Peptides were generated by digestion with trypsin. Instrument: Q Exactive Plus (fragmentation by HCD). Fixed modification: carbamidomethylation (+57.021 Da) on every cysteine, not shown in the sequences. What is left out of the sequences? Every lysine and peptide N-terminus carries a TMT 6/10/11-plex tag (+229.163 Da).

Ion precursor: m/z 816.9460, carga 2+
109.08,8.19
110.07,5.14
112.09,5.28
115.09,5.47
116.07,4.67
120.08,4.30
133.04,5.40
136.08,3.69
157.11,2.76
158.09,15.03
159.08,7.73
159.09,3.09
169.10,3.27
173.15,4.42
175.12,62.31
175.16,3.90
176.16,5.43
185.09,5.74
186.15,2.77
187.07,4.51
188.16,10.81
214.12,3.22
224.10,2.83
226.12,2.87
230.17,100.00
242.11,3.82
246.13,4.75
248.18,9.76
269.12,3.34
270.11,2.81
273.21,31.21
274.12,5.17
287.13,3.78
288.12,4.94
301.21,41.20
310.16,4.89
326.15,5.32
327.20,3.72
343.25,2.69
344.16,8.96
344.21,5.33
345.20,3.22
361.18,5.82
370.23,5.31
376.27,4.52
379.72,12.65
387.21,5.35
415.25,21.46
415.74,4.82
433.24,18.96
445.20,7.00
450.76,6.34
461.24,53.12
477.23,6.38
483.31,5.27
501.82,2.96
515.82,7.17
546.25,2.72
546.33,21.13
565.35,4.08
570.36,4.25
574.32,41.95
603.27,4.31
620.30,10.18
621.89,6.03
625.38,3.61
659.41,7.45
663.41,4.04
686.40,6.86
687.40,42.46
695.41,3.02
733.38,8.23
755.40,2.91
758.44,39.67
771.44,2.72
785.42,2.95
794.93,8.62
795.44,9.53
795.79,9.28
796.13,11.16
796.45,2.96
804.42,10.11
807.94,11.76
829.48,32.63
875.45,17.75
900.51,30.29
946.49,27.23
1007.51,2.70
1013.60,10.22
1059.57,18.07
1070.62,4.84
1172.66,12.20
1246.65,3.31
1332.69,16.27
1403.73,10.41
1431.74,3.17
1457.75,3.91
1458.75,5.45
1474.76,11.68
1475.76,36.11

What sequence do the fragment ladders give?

The precursor at m/z 816.9460 with charge 2+ has a neutral mass of 1631.877 Da.

In the y series, reading runs from the C-terminus and begins at water plus a proton (19.018):
y1 175.12: +156.10 = R
y? 361.18: +186.06 = a gap (could be W, or A + D, or E + G, in either order)
y? 620.30: +259.12 = a gap, left open
y? 733.38: +113.08 = L/I
y? 804.42: +71.04 = A
y? 875.45: +71.03 = A
y? 946.49: +71.04 = A
y? 1059.57: +113.08 = L/I
y? 1172.66: +113.09 = L/I
y? 1332.69: +160.03 = C(+57.02)
Spacing between the final y ion and MH+: 300.19 = A with the terminal +229.16

Take a proton (1.007) as the start and read the b series from the N-terminus:
b1 301.21: +300.20 = A with the terminal +229.16
b2 461.24: +160.03 = C(+57.02)
b3 574.32: +113.08 = L/I
b4 687.40: +113.08 = L/I
b5 758.44: +71.04 = A
b6 829.48: +71.04 = A
b7 900.51: +71.03 = A
b8 1013.60: +113.09 = L/I
b9 1070.62: +57.02 = G

Across the two ladders, b 1070.62 to the complement of y 361.18: 202.09 = a gap (could be A + M, or T + T, in either order)

So far the sequence reads ACLLAAALG<202.09><186.06>R, with masses in place of the unread parts. Any L could be I.

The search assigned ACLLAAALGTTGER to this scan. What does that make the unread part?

Gap 202.09 -> TT (202.095)
Gap 186.06 -> GE (186.064)
Its calculated mass is 1631.887 Da, and the precursor gives 1631.877.

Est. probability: 99%
Interpreted peaks: imm(R-NH3) (112.09), imm(C(cam)) (133.04), y1-H2O (157.11), y1-NH3 (158.09), int. GT (159.08), y1 (175.12), int. GE (187.07), int. AAA (214.12), intact tag (230.17), int. CL-CO (246.13), int. TGE-H2O (270.11), a1 (273.21), int. CL (274.12), y2-NH3 (287.13), int. TGE (288.12), b1 (301.21), int. LAAA (327.20), y3-NH3 (344.16), y3 (361.18), int. CLL (387.21), a2 (433.24), y4-NH3 (445.20), b2 (461.24), y5-NH3 (546.25), a3 (546.33), b3 (574.32), y6-NH3 (603.27), y6 (620.30), a4 (659.41), b4 (687.40), y7 (733.38), b5 (758.44), y8 (804.42), parent-H2O^2+ (807.94), b6 (829.48), y9 (875.45), b7 (900.51), y10 (946.49), b8 (1013.60), y11 (1059.57), b9 (1070.62), y12 (1172.66), y13 (1332.69)